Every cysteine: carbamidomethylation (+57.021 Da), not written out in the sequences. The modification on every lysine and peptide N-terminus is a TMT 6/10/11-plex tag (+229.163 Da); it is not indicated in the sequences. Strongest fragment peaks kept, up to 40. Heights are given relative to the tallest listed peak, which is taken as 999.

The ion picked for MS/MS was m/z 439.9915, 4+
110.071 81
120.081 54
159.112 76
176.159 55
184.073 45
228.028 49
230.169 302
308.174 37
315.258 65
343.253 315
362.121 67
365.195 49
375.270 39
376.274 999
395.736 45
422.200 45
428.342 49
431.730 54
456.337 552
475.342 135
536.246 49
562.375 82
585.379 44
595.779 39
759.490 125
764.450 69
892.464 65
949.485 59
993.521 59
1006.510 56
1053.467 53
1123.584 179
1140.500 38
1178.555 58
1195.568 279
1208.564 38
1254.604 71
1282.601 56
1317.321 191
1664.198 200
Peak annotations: y1 (376.274) | y2 (475.342) | y3 (562.375) | b1 (343.253) | b2 (456.337) | b6 (892.464) | b9 (1195.568) | b10 (1282.601) | a1 (315.258) | a2 (428.342) | a10 (1254.604) | cleaved tag (230.169)
Best candidate: LLVSPDTSDSVK + a calcium ion in place of two protons (+37.947 Da) (site open) 0.90
From protein: AP-2 complex subunit alpha (NEMVEDRAFT_v1g236331, A7RH33)
Species: Nematostella vectensis
Neutral mass: 1755.937 Da

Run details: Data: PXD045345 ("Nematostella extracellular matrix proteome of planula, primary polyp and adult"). Sample organism: Nematostella vectensis. Conditions of this sample: material: decellularized mesoglea (extracellular matrix). Proteins were proteolysed with trypsin. These spectra were measured on Q Exactive.